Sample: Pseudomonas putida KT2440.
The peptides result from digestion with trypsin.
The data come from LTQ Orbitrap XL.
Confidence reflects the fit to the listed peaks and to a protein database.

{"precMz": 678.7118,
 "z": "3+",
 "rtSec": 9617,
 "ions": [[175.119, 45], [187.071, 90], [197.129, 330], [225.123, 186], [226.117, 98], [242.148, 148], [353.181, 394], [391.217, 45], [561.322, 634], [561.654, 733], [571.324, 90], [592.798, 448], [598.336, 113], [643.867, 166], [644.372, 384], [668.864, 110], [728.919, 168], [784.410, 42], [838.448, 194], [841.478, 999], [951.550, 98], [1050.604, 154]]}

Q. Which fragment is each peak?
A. y1 = 175.119, a2 = 197.129, b2 = 225.123, int(QP) = 226.117, int(LQ) = 242.148, b3 = 353.181, y7²⁺ = 391.217, y16³⁺ = 561.322, y16³⁺+i = 561.654, y12²⁺ = 643.867, y6 = 644.372, y14²⁺ = 728.919, y8 = 838.448, y16²⁺ = 841.478, y10 = 1050.604

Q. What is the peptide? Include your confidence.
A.
* [-17.0265]-QLQPQGIHVVIGHGAELVR [99%]